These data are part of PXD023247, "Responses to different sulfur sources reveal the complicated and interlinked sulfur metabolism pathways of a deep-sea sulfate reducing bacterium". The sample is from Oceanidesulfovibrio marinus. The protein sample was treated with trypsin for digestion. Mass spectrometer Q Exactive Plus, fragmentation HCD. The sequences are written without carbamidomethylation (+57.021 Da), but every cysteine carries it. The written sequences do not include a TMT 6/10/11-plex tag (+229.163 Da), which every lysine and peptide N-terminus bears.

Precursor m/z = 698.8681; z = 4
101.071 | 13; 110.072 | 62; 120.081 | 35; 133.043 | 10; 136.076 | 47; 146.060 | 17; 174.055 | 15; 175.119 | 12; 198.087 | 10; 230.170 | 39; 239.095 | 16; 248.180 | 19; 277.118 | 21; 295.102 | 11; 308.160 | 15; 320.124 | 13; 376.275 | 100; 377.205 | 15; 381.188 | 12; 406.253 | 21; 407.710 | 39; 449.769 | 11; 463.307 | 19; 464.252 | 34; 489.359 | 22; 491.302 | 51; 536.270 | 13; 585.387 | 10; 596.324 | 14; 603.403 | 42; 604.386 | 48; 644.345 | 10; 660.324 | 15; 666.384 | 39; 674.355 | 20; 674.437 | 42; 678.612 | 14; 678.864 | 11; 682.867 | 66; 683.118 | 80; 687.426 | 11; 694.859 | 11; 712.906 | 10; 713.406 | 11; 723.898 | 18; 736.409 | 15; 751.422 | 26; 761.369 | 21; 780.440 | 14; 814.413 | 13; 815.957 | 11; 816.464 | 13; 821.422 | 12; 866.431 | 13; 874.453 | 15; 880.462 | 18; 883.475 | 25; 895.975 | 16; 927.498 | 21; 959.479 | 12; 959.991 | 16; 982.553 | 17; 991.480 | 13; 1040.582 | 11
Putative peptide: M[Oxidation]PADTLQCALVQAEVSHANIK with a sodium ion in place of a proton (+21.982 Da); the site is not settled - probable
Interpreted peaks:
101.071 | 13 "imm(Q)"; 110.072 | 62 "imm(H)"; 120.081 | 35 "n/a"; 133.043 | 10 "imm(C(cam))"; 136.076 | 47 "n/a"; 146.060 | 17 "n/a"; 174.055 | 15 "n/a"; 175.119 | 12 "n/a"; 198.087 | 10 "n/a"; 230.170 | 39 "whole tag"; 239.095 | 16 "n/a"; 248.180 | 19 "n/a"; 277.118 | 21 "n/a"; 295.102 | 11 "n/a"; 308.160 | 15 "n/a"; 320.124 | 13 "n/a"; 376.275 | 100 "y1"; 377.205 | 15 "b1"; 381.188 | 12 "n/a"; 406.253 | 21 "y5^2"; 407.710 | 39 "n/a"; 449.769 | 11 "y6^2"; 463.307 | 19 "n/a"; 464.252 | 34 "n/a"; 489.359 | 22 "y2"; 491.302 | 51 "n/a"; 536.270 | 13 "n/a"; 585.387 | 10 "n/a"; 596.324 | 14 "b4-64"; 603.403 | 42 "y3"; 604.386 | 48 "n/a"; 644.345 | 10 "n/a"; 660.324 | 15 "b4"; 666.384 | 39 "n/a"; 674.355 | 20 "n/a"; 674.437 | 42 "y4"; 678.612 | 14 "n/a"; 678.864 | 11 "n/a"; 682.867 | 66 "precursor-64^4"; 683.118 | 80 "precursor-64^4 13C"; 687.426 | 11 "n/a"; 694.859 | 11 "n/a"; 712.906 | 10 "n/a"; 713.406 | 11 "n/a"; 723.898 | 18 "y11^2"; 736.409 | 15 "n/a"; 751.422 | 26 "n/a"; 761.369 | 21 "b5"; 780.440 | 14 "y12^2"; 814.413 | 13 "n/a"; 815.957 | 11 "y13^2"; 816.464 | 13 "y13^2 13C"; 821.422 | 12 "n/a"; 866.431 | 13 "n/a"; 874.453 | 15 "b6"; 880.462 | 18 "n/a"; 883.475 | 25 "n/a"; 895.975 | 16 "y14^2"; 927.498 | 21 "n/a"; 959.479 | 12 "n/a"; 959.991 | 16 "n/a"; 982.553 | 17 "n/a"; 991.480 | 13 "n/a"; 1040.582 | 11 "n/a"